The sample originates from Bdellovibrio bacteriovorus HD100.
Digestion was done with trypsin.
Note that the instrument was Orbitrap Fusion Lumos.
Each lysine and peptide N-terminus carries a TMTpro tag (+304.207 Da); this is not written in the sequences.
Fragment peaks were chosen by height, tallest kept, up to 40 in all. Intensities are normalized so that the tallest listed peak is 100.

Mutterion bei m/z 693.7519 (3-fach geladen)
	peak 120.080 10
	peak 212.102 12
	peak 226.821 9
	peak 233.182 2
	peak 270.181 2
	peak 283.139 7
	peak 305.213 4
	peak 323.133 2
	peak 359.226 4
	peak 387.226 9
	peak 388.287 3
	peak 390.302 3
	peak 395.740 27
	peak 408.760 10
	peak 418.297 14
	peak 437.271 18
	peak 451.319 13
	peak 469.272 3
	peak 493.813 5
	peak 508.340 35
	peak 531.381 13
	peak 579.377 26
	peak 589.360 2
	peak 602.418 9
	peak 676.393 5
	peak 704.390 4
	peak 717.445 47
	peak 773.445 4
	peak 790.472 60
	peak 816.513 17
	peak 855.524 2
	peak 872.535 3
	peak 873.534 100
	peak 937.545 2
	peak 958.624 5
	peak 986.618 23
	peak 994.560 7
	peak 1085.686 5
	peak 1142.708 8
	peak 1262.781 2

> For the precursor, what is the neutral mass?
The m/z less the proton mass (1.00728), all multiplied by 3, is 2078.234 Da.

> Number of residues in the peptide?
The peptide has 15 residues.

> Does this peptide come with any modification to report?
Negative.

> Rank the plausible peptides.
* LIADVGIVGFPNAGK	99%

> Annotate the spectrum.
Imm-F (120.08) | internal PN (212.10) | internal VGI (270.18) | internal PNA (283.14) | whole tag (305.21) | y5-NH3 2+ (387.23) | a1 (390.30) | y5 2+ (395.74) | b1 (418.30) | y1 (451.32) | y6 2+ (469.27) | y2 (508.34) | b2 (531.38) | y3 (579.38) | b3 (602.42) | y4-NH3 (676.39) | b4 (717.45) | y5-NH3 (773.45) | y5 (790.47) | b5 (816.51) | b6-H2O (855.52) | b6 (873.53) | y6 (937.55) | a7 (958.62) | b7 (986.62) | y7 (994.56) | b8 (1085.69) | b9 (1142.71)

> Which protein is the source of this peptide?
GTPase Obg (obg, Q6MGS5), residues 156 to 170.

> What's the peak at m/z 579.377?
Ion: y3. m/z: 579.377. Corresponds to the last 3 residues (AGK), charge 1+.

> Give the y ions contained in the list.
y1, y2, y3, y5, y6 and y7.